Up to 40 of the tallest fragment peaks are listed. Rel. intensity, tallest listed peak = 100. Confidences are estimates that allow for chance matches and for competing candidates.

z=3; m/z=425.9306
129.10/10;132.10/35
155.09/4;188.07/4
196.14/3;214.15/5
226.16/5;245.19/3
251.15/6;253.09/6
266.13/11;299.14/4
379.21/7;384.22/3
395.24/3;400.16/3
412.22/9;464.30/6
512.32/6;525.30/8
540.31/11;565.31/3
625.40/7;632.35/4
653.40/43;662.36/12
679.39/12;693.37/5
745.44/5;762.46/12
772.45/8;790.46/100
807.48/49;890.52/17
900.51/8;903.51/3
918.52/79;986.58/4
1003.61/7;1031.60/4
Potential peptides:
- KPGSGIIHQIIL 0.99
Monoisotopic mass: 1274.7711 Da | Explained intensity: 73% | Protein: Probable aconitate hydratase, mitochondrial (aco-2, P34455) | Residues whose order the peaks leave open: K1-P2, G3-I6
Fragment matches:
129.10/10 ?;132.10/35 y1
155.09/4 ?;188.07/4 ?
196.14/3 ?;214.15/5 ?
226.16/5 b2;245.19/3 y2
251.15/6 int IH;253.09/6 ?
266.13/11 int HQ;299.14/4 int PGSG
379.21/7 int IHQ;384.22/3 ?
395.24/3 ?;400.16/3 ?
412.22/9 int PGSGI;464.30/6 ?
512.32/6 a6;525.30/8 int PGSGII
540.31/11 b6;565.31/3 ?
625.40/7 a7;632.35/4 ?
653.40/43 b7;662.36/12 ?
679.39/12 ?;693.37/5 ?
745.44/5 ?;762.46/12 a8
772.45/8 b8-H2O;790.46/100 b8
807.48/49 ?;890.52/17 a9
900.51/8 b9-H2O;903.51/3 ?
918.52/79 b9;986.58/4 ?
1003.61/7 a10;1031.60/4 b10

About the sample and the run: The sample derives from Caenorhabditis elegans. Recorded for this sample: strain: syp-4::ha(ie29); gfp::cosa-1(meIs8); genotype: HA-tagged SYP-4, GFP-tagged COSA-1; material: meiotic nuclei from germline; time: young adult (48 hours after L1); medium: peptone-enriched nematode growth medium with E. coli OP50; treatment: bait: anti-HA antibody (SYP-4::HA); extract: anti-HA immunoprecipitation, in-gel digestion. Peptides were produced with chymotrypsin as the protease.